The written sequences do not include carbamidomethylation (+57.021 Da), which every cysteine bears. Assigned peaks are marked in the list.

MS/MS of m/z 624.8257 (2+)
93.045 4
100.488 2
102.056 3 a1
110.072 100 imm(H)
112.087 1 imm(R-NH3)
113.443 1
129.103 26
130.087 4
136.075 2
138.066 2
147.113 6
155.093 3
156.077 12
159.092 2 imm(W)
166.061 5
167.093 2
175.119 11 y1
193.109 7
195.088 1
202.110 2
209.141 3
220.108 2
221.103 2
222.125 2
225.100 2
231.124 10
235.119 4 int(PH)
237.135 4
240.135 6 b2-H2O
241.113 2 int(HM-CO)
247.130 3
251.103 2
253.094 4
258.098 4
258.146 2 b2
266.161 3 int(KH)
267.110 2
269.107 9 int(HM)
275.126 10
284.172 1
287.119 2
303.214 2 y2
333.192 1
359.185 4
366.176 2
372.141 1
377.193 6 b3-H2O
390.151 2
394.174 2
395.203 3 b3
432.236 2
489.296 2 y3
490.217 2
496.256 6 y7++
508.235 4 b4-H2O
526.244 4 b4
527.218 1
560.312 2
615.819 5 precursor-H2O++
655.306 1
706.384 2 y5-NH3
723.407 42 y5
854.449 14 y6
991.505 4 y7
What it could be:
1. EKHMPHWKR [0.99]
PTMs: none; Formula: C56H85N19O12S; Theoretical neutral mass: 1247.6346 Da; Precursor mass error: +1.8 ppm; Measured neutral mass: 1247.637 Da; Order taken from the database: E1-K2, P5-H6

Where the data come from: Sample source (organism): Trichuris suis. The protease here was trypsin. The instrument was Q Exactive.